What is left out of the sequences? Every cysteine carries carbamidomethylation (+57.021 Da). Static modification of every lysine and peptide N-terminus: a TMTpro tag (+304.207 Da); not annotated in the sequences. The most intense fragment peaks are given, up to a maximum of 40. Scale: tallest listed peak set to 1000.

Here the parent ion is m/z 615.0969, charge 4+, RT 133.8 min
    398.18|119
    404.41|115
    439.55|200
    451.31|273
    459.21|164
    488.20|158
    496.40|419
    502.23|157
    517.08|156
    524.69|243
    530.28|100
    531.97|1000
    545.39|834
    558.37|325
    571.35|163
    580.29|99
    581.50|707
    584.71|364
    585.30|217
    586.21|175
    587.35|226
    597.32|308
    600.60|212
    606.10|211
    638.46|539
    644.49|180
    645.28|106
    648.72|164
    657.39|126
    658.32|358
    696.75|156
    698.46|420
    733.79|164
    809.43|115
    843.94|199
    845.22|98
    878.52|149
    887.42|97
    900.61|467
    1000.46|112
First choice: FILEAIAVQPGDQLLGPESR [strong]
Modified residues: only the fixed ones
Explained intensity: 32%
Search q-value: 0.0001
From protein: Huntingtin (Htt, P42859)
Taxon: Mus musculus
Precursor neutral mass: 2456.358 Da
Residues the ladder does not order: F1-A5, P10-Q13, P17-R20
Explained peaks: y4 (488.20), y5 +G (545.39), y6 +L (658.32), y11++ (584.71), y12++ +Q (648.72), y13++ +V (698.46), y14++ +A (733.79), b5 (878.52), b13++ (843.94), b14++ +L (900.61)

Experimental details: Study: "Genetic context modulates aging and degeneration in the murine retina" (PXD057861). Sample: Mus musculus. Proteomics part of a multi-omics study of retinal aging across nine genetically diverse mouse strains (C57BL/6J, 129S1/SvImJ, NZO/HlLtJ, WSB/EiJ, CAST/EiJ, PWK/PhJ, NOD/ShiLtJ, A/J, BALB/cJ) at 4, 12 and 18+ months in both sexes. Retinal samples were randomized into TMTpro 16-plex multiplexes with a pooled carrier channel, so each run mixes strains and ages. Experimental condition: material: retina; mixed conditions: nine mouse strains at 4, 12 and 18 months, both sexes, plus pooled carrier channel. Protein cleavage by trypsin. Instrument: Orbitrap Eclipse, CID. The fragment scans are low resolution (about ±0.5 m/z).